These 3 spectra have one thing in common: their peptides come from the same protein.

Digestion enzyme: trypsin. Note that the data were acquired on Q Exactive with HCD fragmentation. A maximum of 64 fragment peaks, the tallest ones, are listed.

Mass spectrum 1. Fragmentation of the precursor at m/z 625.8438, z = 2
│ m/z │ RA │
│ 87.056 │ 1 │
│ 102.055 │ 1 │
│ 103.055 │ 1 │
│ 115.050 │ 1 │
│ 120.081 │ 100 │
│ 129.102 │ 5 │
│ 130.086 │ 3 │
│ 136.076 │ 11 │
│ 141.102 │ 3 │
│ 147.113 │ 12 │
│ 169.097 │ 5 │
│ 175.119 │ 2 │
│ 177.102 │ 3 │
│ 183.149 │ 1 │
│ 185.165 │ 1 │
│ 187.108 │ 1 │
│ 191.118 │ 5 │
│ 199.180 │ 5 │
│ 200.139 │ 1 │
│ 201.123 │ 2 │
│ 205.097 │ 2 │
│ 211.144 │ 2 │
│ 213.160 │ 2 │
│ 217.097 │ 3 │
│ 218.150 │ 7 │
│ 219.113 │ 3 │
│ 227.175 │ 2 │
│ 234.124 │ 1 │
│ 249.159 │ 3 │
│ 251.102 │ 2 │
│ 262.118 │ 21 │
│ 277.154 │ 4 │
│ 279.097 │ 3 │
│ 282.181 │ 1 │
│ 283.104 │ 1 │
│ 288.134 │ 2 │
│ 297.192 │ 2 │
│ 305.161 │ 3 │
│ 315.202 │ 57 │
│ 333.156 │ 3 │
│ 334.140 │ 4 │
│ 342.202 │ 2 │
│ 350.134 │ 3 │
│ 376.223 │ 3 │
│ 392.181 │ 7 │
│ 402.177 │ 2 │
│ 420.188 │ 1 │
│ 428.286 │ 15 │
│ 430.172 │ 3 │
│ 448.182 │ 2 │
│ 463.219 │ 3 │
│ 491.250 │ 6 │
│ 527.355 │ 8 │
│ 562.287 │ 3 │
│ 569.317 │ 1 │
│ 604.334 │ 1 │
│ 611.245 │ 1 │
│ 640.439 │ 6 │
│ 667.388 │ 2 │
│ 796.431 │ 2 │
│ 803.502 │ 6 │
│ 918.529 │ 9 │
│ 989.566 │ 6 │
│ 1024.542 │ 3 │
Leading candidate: GGFADYIVLPAK
Conf.: 99%
Peak assignments: 87.056 a2, 115.050 b2, 120.081 imm. F, 129.102 y1-18, 130.086 y1-17, 136.076 imm. Y, 141.102 int PA-28, 147.113 y1, 169.097 int PA, 177.102 int GF-28, 183.149 int LP-28, 185.165 int IV-28, 191.118 int FA-28, 200.139 y2-18, 201.123 y2-17, 205.097 int GF, 211.144 int LP, 213.160 int IV, 218.150 y2, 219.113 int FA, 234.124 a3, 249.159 int YI-28, 251.102 int DY-28, 262.118 b3, 277.154 int YI, 279.097 int DY, 282.181 int LPA, 297.192 y3-18, 305.161 a4, 315.202 y3, 333.156 b4, 334.140 int FAD, 350.134 int ADY, 376.223 int YIV, 392.181 int DYI, 420.188 a5, 428.286 y4, 430.172 b5-18, 448.182 b5, 463.219 int ADYI, 491.250 int DYIV, 527.355 y5, 611.245 b6, 640.439 y6, 803.502 y7, 918.529 y8, 989.566 y9

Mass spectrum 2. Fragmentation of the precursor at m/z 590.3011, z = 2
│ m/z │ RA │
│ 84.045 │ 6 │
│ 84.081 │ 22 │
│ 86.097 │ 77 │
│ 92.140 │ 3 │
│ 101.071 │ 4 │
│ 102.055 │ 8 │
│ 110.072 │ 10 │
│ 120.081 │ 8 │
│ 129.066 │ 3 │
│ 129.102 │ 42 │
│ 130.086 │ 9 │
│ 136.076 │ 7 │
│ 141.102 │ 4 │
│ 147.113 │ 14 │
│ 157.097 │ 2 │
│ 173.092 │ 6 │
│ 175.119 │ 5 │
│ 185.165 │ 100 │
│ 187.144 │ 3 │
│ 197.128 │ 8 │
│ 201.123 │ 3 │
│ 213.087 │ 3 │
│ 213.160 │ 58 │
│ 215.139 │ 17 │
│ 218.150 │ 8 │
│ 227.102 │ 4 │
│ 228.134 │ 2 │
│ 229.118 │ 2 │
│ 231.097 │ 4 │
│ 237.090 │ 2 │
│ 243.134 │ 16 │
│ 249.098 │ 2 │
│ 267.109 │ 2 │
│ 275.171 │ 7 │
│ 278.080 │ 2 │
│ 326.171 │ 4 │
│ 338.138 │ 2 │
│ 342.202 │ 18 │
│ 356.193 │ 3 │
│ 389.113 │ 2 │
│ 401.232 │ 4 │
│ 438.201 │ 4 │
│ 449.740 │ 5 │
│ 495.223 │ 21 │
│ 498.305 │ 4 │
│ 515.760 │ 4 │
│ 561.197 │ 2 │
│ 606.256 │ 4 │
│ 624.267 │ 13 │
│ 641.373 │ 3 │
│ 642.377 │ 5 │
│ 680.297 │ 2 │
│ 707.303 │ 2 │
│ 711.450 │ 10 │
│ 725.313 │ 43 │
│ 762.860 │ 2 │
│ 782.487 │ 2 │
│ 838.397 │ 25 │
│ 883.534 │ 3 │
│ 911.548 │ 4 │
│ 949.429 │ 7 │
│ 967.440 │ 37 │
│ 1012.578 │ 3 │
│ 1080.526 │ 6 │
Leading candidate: VLEITEGM[Dioxidation]GAK
Conf.: 90%
Peak assignments: 84.045 imm. E-18, 84.081 imm. K-17, 86.097 imm. L/I, 101.071 int GA-28, 102.055 imm. E, 129.066 int GA, 129.102 y1-18, 130.086 y1-17, 147.113 y1, 185.165 a2, 187.144 int IT-28, 197.128 int IT-18, 201.123 y2-17, 213.087 int TE-18, 213.160 b2, 215.139 int IT, 218.150 y2, 231.097 int TE, 243.134 int LE, 275.171 y3, 278.080 int GM[Dioxidation]G, 342.202 b3, 438.201 y4, 495.223 y5, 606.256 y6-18, 624.267 y6, 707.303 y7-18, 725.313 y7, 838.397 y8, 949.429 y9-18, 967.440 y9, 1080.526 y10

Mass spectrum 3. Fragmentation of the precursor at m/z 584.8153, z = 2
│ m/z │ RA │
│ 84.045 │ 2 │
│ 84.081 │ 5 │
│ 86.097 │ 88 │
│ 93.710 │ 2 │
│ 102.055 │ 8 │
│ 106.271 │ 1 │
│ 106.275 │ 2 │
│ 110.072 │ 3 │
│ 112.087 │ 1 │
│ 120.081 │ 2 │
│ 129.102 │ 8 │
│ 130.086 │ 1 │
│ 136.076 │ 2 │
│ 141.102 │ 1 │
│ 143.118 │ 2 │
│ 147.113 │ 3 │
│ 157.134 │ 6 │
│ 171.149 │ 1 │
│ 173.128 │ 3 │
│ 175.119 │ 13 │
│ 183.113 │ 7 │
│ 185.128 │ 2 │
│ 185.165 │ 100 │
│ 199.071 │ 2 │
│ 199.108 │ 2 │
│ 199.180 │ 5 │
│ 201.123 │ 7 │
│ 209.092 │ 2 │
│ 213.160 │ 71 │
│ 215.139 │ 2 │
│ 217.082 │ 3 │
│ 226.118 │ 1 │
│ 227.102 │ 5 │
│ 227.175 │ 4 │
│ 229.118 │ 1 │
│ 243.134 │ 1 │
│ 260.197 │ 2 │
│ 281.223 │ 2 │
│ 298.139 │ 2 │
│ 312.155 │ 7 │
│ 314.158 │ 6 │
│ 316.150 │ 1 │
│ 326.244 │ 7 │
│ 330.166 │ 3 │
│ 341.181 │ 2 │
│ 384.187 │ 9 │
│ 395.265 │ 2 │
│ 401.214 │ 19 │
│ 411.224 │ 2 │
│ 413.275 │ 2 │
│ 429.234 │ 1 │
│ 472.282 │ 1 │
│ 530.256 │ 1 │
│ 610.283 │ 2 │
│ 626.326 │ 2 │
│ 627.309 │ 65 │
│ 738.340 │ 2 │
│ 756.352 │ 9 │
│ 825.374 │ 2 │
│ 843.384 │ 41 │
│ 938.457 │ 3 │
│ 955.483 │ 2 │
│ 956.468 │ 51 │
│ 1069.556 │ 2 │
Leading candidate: VILSEPQ[Deamidated]PER
Conf.: 99%
Peak assignments: 84.045 imm. E-18, 86.097 imm. L/I, 102.055 imm. E, 112.087 imm. R-17, 173.128 int LS-28, 175.119 y1, 183.113 int LS-18, 185.165 a2, 199.071 int SE-18, 199.108 int EP-28, 199.180 int IL-28, 201.123 int LS, 209.092 int EP-18, 213.160 b2, 217.082 int SE, 227.102 int EP, 227.175 int IL, 312.155 int LSE-18, 314.158 y5^2+, 326.244 b3, 330.166 int LSE, 384.187 y3-17, 395.265 b4-18, 401.214 y3, 413.275 b4, 530.256 y4, 610.283 y5-17, 627.309 y5, 738.340 y6-18, 756.352 y6, 825.374 y7-18, 843.384 y7, 938.457 y8-18, 956.468 y8, 1069.556 y9

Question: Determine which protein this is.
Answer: L-threonine 3-dehydrogenase Tdh (tdh, L7VMY8, Thermoclostridium stercorarium).

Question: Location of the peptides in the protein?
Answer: GGFADYIVLPAK (160-171), VILSEPQPER (243-252), VLEITEGMGAK (276-286).

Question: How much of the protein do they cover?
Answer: Covered residues: 33/399 (8%).